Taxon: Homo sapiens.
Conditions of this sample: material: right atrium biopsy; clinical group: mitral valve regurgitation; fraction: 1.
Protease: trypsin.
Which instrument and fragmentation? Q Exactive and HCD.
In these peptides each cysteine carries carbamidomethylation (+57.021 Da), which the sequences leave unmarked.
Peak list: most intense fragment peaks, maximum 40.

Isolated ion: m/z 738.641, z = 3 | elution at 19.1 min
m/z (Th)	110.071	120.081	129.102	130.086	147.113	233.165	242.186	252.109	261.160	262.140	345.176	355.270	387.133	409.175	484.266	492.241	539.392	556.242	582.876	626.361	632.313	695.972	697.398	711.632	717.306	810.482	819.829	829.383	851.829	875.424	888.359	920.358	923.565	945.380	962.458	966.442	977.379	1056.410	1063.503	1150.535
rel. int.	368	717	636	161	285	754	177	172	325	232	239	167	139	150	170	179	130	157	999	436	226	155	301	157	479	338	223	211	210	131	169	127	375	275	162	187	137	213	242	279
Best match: FLNHSTEHQCM(+15.99)QEFM(+15.99)DK [99%]
Chemical formula: C92H136N26O32S3; Theoretical neutral mass: 2212.8976 Da; Explained intensity: 57%; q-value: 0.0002; Protein match: Histamine N-methyltransferase (HNMT, P50135); Observed mass: 2212.901 Da; Residues the ladder does not order: F1-L2, S5-E7, Q9-E13
Labelled peaks: 233.165 is a2; 120.081 is imm(F); 129.102 is y1-H2O; 717.306 is precursor-CH4SO^3; 110.071 is imm(H); 261.160 is b2; 147.113 is y1; 945.380 is y15-CH4SO^2; 345.176 is y3-CH4SO; 262.140 is y2; 819.829 is y13-CH4SO^2; 1056.410 is y8-CH4SO; 829.383 is b7; 851.829 is y13^2; 966.442 is b8; 492.241 is y4-CH4SO; 888.359 is y14-CH4SO^2; 130.086 is y1-NH3; 556.242 is y4; 409.175 is y3; 977.379 is y15^2; 920.358 is y14^2